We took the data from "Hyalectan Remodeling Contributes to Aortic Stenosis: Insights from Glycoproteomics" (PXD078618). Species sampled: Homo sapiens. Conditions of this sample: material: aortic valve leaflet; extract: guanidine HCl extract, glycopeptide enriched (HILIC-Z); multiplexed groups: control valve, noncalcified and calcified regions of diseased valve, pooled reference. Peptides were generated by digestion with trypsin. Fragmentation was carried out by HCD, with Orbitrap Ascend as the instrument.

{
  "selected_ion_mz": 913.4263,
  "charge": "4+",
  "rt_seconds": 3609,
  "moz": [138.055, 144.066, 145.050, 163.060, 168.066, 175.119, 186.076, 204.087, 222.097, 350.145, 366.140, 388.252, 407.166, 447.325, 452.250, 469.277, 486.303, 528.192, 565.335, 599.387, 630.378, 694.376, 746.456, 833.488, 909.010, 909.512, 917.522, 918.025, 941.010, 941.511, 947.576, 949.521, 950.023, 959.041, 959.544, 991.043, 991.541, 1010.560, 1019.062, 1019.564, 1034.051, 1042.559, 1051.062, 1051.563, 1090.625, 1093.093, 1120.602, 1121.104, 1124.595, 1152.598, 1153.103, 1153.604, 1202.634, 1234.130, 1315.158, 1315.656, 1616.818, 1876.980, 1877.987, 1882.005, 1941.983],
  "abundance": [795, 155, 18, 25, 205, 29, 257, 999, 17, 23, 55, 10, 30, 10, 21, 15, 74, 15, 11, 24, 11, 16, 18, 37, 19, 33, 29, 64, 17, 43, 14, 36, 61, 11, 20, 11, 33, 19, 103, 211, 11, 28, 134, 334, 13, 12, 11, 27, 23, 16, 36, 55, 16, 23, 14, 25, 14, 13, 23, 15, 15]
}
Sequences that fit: {"(tmtpro)-M(ox)IENGSLSFLPTLR with an N-glycan of about 1753 Da, composition not settled": 0.90}
Measured neutral mass: 3649.676 Da
Peak identities: y1 = 175.119, y4 = 486.303, y5 = 599.387, y6 = 746.456, y7 = 833.488, y10 = 1090.625, b1 = 452.250, b2 = 565.335, b3 = 694.376, b8 = 1152.598, y4-NH3 = 469.277, b3-CH4SO = 630.378, a8 = 1124.595, oxonium HexNAc fragment = 138.055, oxonium HexNAc fragment = 144.066, oxonium HexNAc-2H2O = 168.066, oxonium HexNAc-H2O = 186.076, oxonium HexNAc = 204.087, oxonium HexHexNAc = 366.140, oxonium Hex2HexNAc = 528.192, Y0++ = 949.521, Y1++ = 1051.062, Y0++ isotope = 950.023